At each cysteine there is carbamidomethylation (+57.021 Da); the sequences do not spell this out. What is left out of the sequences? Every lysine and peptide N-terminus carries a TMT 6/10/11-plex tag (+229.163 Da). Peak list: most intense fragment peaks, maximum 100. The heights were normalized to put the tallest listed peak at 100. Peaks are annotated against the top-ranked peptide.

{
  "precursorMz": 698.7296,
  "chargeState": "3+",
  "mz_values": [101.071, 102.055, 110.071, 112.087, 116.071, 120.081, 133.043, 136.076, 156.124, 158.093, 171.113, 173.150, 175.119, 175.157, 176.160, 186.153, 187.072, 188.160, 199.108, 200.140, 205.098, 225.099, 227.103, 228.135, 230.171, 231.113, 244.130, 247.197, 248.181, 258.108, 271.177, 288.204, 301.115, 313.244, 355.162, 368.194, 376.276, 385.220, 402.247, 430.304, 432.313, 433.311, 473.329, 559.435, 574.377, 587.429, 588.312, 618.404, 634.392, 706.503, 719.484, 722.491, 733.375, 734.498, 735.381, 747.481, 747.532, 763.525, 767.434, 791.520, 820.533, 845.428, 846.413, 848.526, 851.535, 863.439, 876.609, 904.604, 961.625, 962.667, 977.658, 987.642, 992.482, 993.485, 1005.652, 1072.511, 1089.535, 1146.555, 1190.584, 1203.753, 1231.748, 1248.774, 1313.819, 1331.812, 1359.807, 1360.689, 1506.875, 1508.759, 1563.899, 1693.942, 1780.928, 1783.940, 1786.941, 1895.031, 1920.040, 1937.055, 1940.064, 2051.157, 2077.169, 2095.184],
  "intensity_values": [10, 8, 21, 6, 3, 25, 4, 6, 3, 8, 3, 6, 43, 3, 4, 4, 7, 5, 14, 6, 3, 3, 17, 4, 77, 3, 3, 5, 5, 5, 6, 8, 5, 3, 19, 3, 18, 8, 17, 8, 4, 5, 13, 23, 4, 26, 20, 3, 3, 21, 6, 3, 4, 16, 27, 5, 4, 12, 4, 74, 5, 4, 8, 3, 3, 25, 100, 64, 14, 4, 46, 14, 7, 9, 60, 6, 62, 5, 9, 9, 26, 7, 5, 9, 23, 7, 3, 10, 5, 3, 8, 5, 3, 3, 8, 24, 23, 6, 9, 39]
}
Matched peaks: y1+ +R (175.12), y2+ +L (288.20), y3+ +N (402.25), y5+ +GE (588.31), y6+ +F (735.38), y6++ (368.19), y7+ +Q (863.44), y8+ +E (992.48), y9+ +P (1089.54), y10+ +T (1190.58), y12+ +GL (1360.69), b1+ +K (587.43), b2+ +F (734.50), b3+ +G (791.52), b4+ +L (904.60), b5+ +T (1005.65), b7+ +PE (1231.75), b8+ +Q (1359.81), b9+ +F (1506.88), b10+ +G (1563.90), y1-NH3+ (158.09), y2-NH3+ (271.18), y3-NH3+ (385.22), y7-H2O+ (845.43), y7-NH3+ (846.41), y9-NH3+ (1072.51), b5-H2O+ (987.64), a1+ (559.44), a2+ (706.50), a3+ (763.53), a4+ (876.61), a5+ (977.66), a7+ (1203.75), a8+ (1331.81), int GL (171.11), int GE (187.07), int TP (199.11), int NL-CO (200.14), int FG (205.10), int PE (227.10), int NL (228.14), int EQ (258.11), int GEN (301.12), int PEQ (355.16), imm(Q) (101.07), imm(E) (102.06), imm(R-NH3) (112.09), imm(F) (120.08), cleaved tag (230.17)
Match: KFGLTPEQFGENLR, 99%
Molecular formula: C90[13C]8H154N22[15N]2O26; Mass error: -0.3 ppm; Matched intensity: 73%; Cleavages seen: 13 of 13; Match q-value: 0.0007; Protein match: Transcription elongation factor SPT6 (SUPT6H, Q7KZ85); Position in protein: 538-551; Residues whose order the peaks leave open: none

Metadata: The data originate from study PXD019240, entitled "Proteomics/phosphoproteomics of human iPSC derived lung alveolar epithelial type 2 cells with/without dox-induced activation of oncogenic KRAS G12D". Species: Homo sapiens. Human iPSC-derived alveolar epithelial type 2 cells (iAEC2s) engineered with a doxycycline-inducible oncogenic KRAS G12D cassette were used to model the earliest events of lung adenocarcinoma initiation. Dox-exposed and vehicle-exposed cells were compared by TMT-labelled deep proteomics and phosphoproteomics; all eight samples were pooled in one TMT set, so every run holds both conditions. Sample conditions: strain: iPSC line with NKX2-1 GFP and SFTPC tdTomato reporters; material: iPSC-derived alveolar epithelial type 2 cells; genotype: doxycycline-inducible KRAS G12D in AAVS1; extract: whole proteome; tmt mix: doxycycline vs vehicle. Proteolytic enzyme: trypsin. Acquisition instrument: Q Exactive HF-X. Where isotope peaks gave a fragment's charge, it was converted to its singly charged m/z.